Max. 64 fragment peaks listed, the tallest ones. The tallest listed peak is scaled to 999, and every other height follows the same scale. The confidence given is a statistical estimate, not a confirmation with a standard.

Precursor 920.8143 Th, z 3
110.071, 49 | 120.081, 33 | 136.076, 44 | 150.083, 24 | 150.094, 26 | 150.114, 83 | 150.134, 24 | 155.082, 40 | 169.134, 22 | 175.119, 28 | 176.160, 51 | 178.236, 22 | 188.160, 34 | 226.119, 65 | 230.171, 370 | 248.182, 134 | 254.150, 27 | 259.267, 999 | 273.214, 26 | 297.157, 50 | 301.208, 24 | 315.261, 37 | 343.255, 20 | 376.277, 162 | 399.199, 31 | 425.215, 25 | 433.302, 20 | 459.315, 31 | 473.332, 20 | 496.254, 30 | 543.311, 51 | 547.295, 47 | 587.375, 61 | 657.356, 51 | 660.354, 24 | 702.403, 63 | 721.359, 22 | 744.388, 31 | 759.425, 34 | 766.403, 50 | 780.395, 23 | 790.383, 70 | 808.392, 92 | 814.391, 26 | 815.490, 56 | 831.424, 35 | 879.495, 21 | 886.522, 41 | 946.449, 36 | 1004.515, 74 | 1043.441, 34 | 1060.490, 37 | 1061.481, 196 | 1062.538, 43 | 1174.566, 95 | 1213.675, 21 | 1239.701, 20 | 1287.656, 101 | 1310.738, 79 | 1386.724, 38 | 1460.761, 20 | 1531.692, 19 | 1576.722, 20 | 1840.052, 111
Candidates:
1. (+229.16)-ANQNSSN(+0.98)DLLVPGAAQAIDQM(+15.99)K(+229.16), confident
PTMs: a TMT 6/10/11-plex tag on the N-terminus, deamidation on N7, oxidation on M21 and a TMT 6/10/11-plex tag on K22
Elemental formula: C110[13C]8H196N30[15N]2O41S
Backbone bonds with an ion: 13 of 21
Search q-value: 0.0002
Protein's organism: Bacillus subtilis
Residues the ladder does not order: N2-Q3, P12-A17, D19-M21
What each peak is:
376.28: y1+
766.40: y4+
879.50: y5+
301.21: b1+
543.31: b3+
657.36: b4+
744.39: b5+
831.42: b6+
946.45: b7+
1061.48: b8+
1174.57: b9+
1287.66: b10+
1386.72: b11+
459.32: y2-CH4SO+
587.38: y3-CH4SO+
702.40: y4-CH4SO+
815.49: y5-CH4SO+
886.52: y6-CH4SO+
1310.74: y11-CH4SO+
814.39: b6-NH3+
273.21: a1+
226.12: int(PGA)
254.15: int(VPG)
297.16: int(PGAA)
425.22: int(PGAAQ)
496.25: int(PGAAQA)
230.17: cleaved tag

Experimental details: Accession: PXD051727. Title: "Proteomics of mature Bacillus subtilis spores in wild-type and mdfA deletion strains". The material is from Bacillus subtilis PY79. Sample conditions: strain: PY79; material: mature spores; extract: high pH reversed-phase peptide fraction; fraction: 4. Peptides were generated by digestion with trypsin. The measurements were made on Orbitrap Fusion.